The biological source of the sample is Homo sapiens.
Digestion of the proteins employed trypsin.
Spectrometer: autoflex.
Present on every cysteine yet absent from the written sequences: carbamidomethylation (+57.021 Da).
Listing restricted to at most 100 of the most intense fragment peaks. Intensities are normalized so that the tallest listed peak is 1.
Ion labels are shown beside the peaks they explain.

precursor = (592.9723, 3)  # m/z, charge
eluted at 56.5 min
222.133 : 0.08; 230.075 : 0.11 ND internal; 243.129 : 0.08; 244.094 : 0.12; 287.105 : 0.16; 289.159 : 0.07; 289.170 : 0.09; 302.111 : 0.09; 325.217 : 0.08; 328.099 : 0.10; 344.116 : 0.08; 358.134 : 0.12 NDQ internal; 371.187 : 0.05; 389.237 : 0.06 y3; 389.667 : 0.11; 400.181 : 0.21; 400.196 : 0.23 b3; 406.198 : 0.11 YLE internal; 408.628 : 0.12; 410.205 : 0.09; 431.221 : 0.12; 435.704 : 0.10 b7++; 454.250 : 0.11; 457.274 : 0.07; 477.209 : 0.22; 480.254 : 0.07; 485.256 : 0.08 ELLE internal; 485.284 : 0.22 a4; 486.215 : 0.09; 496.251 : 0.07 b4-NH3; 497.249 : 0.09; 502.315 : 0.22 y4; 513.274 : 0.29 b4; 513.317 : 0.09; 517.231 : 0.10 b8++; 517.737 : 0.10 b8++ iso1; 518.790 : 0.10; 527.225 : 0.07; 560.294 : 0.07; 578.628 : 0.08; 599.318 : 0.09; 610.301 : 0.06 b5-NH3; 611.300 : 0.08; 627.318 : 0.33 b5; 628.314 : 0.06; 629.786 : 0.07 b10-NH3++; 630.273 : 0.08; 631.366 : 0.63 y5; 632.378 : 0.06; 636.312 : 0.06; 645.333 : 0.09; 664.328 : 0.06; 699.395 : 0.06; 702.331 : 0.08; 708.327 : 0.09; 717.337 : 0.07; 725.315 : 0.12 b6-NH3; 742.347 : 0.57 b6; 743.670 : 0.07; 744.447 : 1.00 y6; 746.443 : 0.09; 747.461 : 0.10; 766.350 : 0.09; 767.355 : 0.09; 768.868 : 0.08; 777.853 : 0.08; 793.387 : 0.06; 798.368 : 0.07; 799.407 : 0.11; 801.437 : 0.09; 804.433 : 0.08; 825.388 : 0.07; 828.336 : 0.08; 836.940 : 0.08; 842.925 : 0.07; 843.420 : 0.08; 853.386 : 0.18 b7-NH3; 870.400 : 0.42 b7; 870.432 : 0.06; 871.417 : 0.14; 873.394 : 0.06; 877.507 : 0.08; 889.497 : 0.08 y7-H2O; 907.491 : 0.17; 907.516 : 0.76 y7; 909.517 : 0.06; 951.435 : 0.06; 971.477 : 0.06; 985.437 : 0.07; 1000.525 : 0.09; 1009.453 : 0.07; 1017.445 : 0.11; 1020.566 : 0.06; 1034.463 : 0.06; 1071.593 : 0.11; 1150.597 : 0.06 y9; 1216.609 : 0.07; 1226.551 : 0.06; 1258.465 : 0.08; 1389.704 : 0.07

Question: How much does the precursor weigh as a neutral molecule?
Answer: The calculation (m/z − 1.00728) × 3 returns 1775.895 Da.

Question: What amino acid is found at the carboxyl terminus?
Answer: Lysine, K.

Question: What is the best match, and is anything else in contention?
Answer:
#1 RDQLNDQYLELLEK 99%